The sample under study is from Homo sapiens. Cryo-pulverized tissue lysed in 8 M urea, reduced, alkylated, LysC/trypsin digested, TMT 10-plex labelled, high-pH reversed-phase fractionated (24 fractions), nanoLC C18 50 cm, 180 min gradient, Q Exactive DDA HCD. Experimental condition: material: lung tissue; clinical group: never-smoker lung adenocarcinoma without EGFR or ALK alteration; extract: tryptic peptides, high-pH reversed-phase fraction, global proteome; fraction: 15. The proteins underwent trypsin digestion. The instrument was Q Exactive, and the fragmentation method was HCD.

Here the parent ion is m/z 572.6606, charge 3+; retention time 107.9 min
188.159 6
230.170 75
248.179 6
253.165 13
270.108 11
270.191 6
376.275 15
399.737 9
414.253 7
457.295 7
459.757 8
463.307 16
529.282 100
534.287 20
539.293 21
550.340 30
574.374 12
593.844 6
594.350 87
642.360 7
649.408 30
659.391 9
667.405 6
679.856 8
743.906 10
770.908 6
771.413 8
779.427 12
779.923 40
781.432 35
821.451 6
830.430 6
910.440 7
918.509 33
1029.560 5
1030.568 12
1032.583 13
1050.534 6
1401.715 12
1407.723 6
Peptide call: [TMT6plex]-PSDLRPGDVSSK[TMT6plex]
Reliability: confident
Runners-up: none in contention
PTMs: a TMT 6/10/11-plex tag on the N-terminus and a TMT 6/10/11-plex tag on K12
Molecular formula: C68[13C]8H128N18[15N]2O24
Calculated monoisotopic mass: 1714.9619 Da
Precursor error: -1.1 ppm
Bonds covered: 9 of 11
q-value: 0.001
Source protein: Caldesmon (CALD1, Q05682)
Annotation:
188.159 6 ?
230.170 75 tag ion
248.179 6 ?
253.165 13 ?
270.108 11 internal PGD
270.191 6 internal LR
376.275 15 y1
399.737 9 b5(2+)
414.253 7 b2
457.295 7 ?
459.757 8 y7(2+)
463.307 16 y2
529.282 100 b3
534.287 20 b8(2+)
539.293 21 ?
550.340 30 y3
574.374 12 ?
593.844 6 ?
594.350 87 y9(2+)
642.360 7 b4
649.408 30 y4
659.391 9 ?
667.405 6 ?
679.856 8 ?
743.906 10 ?
770.908 6 ?
771.413 8 ?
779.427 12 ?
779.923 40 ?
781.432 35 b5-NH3
821.451 6 y6
830.430 6 ?
910.440 7 ?
918.509 33 y7
1029.560 5 ?
1030.568 12 ?
1032.583 13 ?
1050.534 6 b8-NH3
1401.715 12 ?
1407.723 6 ?